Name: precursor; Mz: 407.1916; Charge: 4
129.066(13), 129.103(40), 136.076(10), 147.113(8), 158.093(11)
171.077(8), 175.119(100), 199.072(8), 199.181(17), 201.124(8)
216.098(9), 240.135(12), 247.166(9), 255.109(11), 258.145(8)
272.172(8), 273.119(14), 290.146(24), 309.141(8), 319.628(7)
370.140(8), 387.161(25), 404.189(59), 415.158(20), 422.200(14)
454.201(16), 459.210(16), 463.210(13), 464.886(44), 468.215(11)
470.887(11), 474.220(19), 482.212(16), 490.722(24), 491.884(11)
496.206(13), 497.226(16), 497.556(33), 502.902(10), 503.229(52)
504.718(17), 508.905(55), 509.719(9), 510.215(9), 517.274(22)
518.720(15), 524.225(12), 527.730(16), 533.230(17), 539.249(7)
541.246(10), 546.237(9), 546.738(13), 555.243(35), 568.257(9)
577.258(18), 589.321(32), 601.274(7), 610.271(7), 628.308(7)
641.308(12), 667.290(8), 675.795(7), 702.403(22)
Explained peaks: 175.119: y1, 290.146: y2, 404.189: y3, 517.274: y4, 527.730: y8^2+, 577.258: y9^2+, 641.308: y10^2+, 470.887: y11^3+, 508.905: y12^3+, 216.098: b2, 490.722: b8^2+, 555.243: b9^2+, 158.093: y1-NH3, 273.119: y2-NH3, 387.161: y3-NH3, 628.308: y5-H2O, 518.720: y8-H2O^2+, 568.257: y9-H2O^2+, 199.072: b2-NH3, 482.212: b8-NH3^2+, 546.237: b9-H2O^2+, 240.135: int. EK-H2O, 258.145: int. EK
Putative IDs:
  TNEKVELQELNDR + a calcium ion in place of two protons (+37.947 Da) (site open) [probable]
Precursor neutral mass: 1624.737 Da

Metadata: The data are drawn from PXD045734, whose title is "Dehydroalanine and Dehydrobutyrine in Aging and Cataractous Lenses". Organism: Homo sapiens. Sample conditions: material: lens fiber cells; extract: urea-insoluble fraction. Peptides were produced with trypsin as the protease. How were the spectra acquired? On Q Exactive, using HCD.